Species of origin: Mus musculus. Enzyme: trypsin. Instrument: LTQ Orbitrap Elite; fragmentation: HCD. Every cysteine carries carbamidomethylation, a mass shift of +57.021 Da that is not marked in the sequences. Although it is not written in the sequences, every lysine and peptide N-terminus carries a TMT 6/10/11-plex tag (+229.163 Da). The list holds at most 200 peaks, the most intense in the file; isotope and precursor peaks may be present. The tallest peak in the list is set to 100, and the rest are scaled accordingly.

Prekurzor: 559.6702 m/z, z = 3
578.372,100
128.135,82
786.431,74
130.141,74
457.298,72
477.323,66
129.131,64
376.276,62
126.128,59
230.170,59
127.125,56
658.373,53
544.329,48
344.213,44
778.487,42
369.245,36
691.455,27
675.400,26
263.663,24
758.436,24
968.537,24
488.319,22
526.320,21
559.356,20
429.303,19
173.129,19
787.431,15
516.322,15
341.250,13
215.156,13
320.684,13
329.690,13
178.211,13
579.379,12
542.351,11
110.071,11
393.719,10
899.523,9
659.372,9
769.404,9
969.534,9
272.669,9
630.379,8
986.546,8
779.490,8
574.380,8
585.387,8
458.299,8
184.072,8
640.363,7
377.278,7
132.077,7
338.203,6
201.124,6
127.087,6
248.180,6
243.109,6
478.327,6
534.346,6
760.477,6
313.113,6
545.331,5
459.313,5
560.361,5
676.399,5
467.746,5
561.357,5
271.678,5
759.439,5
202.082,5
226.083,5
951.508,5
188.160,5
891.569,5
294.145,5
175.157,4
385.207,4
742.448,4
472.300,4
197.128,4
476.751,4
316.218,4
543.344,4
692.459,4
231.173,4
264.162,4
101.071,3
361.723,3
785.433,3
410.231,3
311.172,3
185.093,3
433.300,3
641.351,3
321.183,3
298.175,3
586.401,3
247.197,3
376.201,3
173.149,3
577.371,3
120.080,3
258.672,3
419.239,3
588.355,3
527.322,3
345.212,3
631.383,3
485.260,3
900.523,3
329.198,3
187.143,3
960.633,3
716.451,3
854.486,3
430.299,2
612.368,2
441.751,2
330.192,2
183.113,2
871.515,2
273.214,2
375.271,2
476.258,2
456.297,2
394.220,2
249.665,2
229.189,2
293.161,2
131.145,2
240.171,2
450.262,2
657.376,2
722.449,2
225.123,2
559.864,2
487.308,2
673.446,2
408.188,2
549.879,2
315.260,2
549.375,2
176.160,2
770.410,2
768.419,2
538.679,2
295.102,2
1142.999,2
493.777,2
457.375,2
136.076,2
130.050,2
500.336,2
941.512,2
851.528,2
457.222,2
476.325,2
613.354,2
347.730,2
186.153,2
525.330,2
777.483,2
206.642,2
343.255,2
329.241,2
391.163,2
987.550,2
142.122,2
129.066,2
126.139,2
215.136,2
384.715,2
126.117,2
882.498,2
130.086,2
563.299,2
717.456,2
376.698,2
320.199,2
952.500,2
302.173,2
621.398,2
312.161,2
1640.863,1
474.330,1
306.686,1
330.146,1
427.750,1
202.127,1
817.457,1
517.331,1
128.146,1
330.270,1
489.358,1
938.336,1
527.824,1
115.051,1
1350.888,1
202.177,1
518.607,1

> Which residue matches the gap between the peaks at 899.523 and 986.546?
The gap amounts to 87.023; the matching residue is serine (S) at residue mass 87.032.

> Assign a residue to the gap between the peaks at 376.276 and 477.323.
They sit 101.047 apart, and that matches threonine (T) (residue mass 101.048).

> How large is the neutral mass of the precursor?
1675.989 Da; that is (m/z − 1.00728) times 3.

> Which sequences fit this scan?
NISNQLSITTK, 0.99

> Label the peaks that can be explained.
  376.276 y1
  477.323 y2
  578.372 y3
  691.455 y4
  778.487 y5
  891.569 y6
  344.213 b1
  457.298 b2
  544.329 b3
  658.373 b4
  786.431 b5
  899.523 b6
  986.546 b7
  459.313 y2-H2O
  560.361 y3-H2O
  673.446 y4-H2O
  760.477 y5-H2O
  526.320 b3-H2O
  640.363 b4-H2O
  641.351 b4-NH3
  768.419 b5-H2O
  769.404 b5-NH3
  968.537 b7-H2O
  316.218 a1
  429.303 a2
  630.379 a4
  758.436 a5
  871.515 a6
  173.129 int(IS-CO)
  183.113 int(IS-H2O)
  184.072 int(SN-H2O)
  201.124 int(IS)
  202.082 int(SN)
  243.109 int(NQ)
  302.173 int(SIT)
  101.071 immonium Q
  230.170 intact tag
  126.117 reporter
  126.128 reporter
  127.125 reporter
  128.135 reporter
  129.131 reporter
  130.141 reporter
  131.145 reporter
  202.127 int(IS) M+1
  231.173 intact tag M+1
  377.278 y1 M+1
  458.299 b2 M+1
  478.327 y2 M+1
  527.322 b3-H2O M+1
  545.331 b3 M+1
  579.379 y3 M+1
  631.383 a4 M+1
  659.372 b4 M+1
  692.459 y4 M+1
  759.439 a5 M+1
  770.410 b5-NH3 M+1
  779.490 y5 M+1
  787.431 b5 M+1
  900.523 b6 M+1
  969.534 b7-H2O M+1
  987.550 b7 M+1